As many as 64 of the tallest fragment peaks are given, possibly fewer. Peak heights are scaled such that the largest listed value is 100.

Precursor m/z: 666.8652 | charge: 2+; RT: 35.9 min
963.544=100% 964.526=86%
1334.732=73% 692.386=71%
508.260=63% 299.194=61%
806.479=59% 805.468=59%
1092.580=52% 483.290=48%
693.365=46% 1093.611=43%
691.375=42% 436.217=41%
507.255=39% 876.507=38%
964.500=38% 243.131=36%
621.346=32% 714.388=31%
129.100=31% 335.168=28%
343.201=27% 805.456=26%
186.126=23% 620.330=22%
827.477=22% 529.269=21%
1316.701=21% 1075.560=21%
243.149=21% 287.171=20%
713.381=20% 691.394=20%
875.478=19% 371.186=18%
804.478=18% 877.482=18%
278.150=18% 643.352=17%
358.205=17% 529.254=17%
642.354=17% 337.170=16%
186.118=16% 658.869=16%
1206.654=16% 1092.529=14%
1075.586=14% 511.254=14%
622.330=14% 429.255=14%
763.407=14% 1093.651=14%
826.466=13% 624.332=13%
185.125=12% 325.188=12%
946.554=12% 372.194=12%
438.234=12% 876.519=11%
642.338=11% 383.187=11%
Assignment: GALESAIAIATGKM
Conf.: firm
PTMs: none
Calculated mass: 1331.7119 Da
Explained intensity: 20%
Backbone bonds with an ion: 9 of 13
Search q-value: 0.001
Species: Homo sapiens
Observed mass: 1331.716 Da
Order not shown by the fragments: G1-E4, K13-M14
Matched peaks: y2 = 278.150, y3 = 335.168, y4 = 436.217, y5 = 507.255, y6 = 620.330, y7 = 691.375, y8 = 804.478, y9 = 875.478, y9++ = 438.234, b4 = 371.186, b6 = 529.269, b7 = 642.338, b8 = 713.381, b9 = 826.466, y9-H2O++ = 429.255, b6-H2O = 511.254, b7-H2O = 624.332

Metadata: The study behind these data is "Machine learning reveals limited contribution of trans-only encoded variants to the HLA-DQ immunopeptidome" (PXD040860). The origin of the sample is Homo sapiens. The sample: run type: fraction series; strain: IHW09013; material: HLA-homozygous B lymphoblastoid cells; medium: RPMI with 15% fetal bovine serum and sodium pyruvate; extract: HLA-DQ-bound peptides (SPVL3 antibody affinity eluate); fraction: RP-HPLC fraction 26. No protease was added before measurement. The mass spectrometer was TripleTOF 5600.